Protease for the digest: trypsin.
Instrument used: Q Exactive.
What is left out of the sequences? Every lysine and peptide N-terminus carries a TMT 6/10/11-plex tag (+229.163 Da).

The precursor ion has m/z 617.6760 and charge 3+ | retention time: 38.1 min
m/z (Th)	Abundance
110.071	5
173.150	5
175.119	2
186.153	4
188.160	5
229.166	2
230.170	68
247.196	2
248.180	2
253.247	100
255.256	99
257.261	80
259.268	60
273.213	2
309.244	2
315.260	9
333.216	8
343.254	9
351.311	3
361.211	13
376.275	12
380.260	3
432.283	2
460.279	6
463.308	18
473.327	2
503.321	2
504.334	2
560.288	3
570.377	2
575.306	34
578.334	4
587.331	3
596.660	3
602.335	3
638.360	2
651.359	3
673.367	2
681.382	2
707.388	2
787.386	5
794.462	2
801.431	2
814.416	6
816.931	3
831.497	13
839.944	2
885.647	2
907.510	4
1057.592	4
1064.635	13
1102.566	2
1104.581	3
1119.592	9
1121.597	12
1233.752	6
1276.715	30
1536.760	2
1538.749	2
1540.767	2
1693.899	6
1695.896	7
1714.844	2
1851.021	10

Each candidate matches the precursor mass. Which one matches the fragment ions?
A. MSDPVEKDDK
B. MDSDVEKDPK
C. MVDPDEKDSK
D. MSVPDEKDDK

Option: C; peptide: MVDPDEKDSK. Matched b and y ions: 2 for A, 3 for B, 9 for C and 2 for D.

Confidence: 99%
Peak assignments:
y1	376.275
y2	463.308
y3	578.334
y5	1064.635
y7	1276.715
b1	361.211
b2	460.279
b3	575.306
b5	787.386
a1	333.216
a2	432.283
p	1851.021
whole tag	230.170